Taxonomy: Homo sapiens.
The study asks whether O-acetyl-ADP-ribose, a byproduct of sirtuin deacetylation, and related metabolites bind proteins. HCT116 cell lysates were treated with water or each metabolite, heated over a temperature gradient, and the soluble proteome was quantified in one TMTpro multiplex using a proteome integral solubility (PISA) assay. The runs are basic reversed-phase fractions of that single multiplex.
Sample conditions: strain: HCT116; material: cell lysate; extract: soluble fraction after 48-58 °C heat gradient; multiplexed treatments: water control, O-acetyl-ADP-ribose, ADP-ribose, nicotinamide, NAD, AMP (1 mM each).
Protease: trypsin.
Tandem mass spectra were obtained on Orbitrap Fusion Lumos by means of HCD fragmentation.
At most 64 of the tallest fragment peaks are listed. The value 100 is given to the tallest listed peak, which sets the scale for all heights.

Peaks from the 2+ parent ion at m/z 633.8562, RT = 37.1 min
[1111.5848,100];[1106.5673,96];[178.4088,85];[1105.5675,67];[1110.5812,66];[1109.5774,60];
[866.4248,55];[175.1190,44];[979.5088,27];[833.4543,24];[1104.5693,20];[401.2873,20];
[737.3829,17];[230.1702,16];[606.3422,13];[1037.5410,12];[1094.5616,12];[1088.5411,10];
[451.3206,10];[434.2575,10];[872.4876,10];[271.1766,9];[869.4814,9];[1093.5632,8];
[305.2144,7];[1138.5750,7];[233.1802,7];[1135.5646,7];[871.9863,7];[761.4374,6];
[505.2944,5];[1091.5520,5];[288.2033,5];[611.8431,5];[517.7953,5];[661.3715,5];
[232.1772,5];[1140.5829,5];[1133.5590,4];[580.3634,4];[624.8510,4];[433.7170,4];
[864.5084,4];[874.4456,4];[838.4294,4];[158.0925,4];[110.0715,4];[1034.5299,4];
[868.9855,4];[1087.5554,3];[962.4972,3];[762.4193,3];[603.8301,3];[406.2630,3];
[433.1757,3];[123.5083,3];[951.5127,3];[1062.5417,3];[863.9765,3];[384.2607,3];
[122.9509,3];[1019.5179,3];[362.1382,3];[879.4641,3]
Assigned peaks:
ion	m/z
y1	175.12
y2	288.20
y3	401.29
y5	661.37
y6	762.42
y7	833.45
b1	434.26
b2	505.29
b3	606.34
b4	737.38
b5	866.42
b6	979.51
y1-NH3	158.09
y2-NH3	271.18
y3-NH3	384.26
a1	406.26
a5	838.43
a6	951.51
p-H2O^2+	624.85
TME internal	362.14
ATME internal	433.18
tag ion	305.21
Top candidate: [TMTpro]-EATMELLR
Confidence in the match: very high, 99%
Modified residues: a TMTpro tag on the N-terminus
Chemical formula: C48[13C]7H96N12[15N]2O17S
Calculated monoisotopic mass: 1265.6974 Da
Precursor error: +0.3 ppm
Backbone bonds with an ion: 7 of 7
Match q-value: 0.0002
Protein match: Protein Daple (CCDC88C, Q9P219)
Location: 1047-1054
Measured neutral mass: 1265.698 Da